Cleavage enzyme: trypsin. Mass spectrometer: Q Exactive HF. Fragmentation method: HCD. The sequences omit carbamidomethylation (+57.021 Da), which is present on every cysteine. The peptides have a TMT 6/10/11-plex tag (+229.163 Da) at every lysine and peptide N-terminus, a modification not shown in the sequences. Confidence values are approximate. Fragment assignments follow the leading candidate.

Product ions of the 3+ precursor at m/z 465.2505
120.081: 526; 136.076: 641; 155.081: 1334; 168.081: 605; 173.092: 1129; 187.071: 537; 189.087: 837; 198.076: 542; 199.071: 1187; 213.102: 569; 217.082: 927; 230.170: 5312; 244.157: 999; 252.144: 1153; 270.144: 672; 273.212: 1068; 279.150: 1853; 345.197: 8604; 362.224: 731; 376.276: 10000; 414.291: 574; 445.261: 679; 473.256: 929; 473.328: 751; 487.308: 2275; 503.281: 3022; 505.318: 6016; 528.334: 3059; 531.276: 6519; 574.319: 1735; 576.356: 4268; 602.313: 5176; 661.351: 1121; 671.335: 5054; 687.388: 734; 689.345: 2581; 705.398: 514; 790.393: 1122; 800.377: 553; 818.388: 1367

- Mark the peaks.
  y1	376.276
y2	505.318
y3	576.356
y4	705.398
b1	345.197
b2	531.276
b3	602.313
b4	689.345
b5	818.388
y2-H2O	487.308
y2-H2O 2+	244.157
y4-H2O	687.388
b4-H2O	671.335
b5-H2O	800.377
a2	503.281
a3	574.319
a4	661.351
a5	790.393
internal-SE-CO	189.087
internal-SE-H2O	199.071
internal-SE	217.082
cleaved tag	230.170

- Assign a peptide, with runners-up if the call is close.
  DWASEAEK (0.99)

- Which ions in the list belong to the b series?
  b1, b2, b3, b4 and b5.

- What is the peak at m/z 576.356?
  For m/z 576.356, the assignment is y3: the last 3 residues (AEK), charge 1+.

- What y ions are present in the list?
  y1, y2, y3 and y4.